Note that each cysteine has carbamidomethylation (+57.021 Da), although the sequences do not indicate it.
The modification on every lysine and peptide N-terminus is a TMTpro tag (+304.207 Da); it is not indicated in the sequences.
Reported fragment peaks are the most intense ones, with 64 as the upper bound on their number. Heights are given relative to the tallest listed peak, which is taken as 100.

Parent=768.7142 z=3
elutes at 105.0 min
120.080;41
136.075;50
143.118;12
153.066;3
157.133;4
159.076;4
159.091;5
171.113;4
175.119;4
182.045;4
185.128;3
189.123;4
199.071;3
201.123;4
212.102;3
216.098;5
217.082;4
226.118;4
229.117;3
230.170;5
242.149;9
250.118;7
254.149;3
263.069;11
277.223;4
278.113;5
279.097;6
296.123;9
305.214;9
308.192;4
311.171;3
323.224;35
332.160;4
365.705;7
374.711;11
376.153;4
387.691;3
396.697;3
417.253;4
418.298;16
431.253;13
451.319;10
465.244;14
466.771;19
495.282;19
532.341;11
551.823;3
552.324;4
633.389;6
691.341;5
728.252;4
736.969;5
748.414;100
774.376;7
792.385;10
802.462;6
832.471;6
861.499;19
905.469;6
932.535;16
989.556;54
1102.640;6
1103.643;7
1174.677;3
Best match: LNTDIAGLASAIDM(ox)STNYN (prob. 99%)
PTMs: oxidation on M14
Formula: C91[13C]7H159N23[15N]2O36S
Theoretical neutral mass: 2303.1276 Da
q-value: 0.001
Taxon: Homo sapiens
Neutral mass: 2303.121 Da
Order not shown by the fragments: A9-N17, Y18-N19
Peak annotations:
imm. Y 136.08
internal-GL-CO 143.12
internal-IA-CO 157.13
internal-AS 159.08
internal-GL 171.11
internal-IA 185.13
internal-TD-H2O 199.07
internal-DI-CO 201.12
internal-NT 216.10
internal-TD 217.08
internal-DI 229.12
internal-IAG 242.15
internal-DM(ox) 263.07
y2-H2O+ 278.11
y2-NH3+ 279.10
y2+ 296.12
cleaved tag 305.21
internal-IDM(ox) 376.15
b1+ 418.30
b2+ 532.34
b3+ 633.39
y6-NH3+ 728.25
b4+ 748.41
b5+ 861.50
b6+ 932.54
b7+ 989.56
b8+ 1102.64
b8+ isotope 1103.64

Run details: Sample from Homo sapiens. The proteins were cleaved with trypsin. Acquisition: HCD on Orbitrap Exploris 480.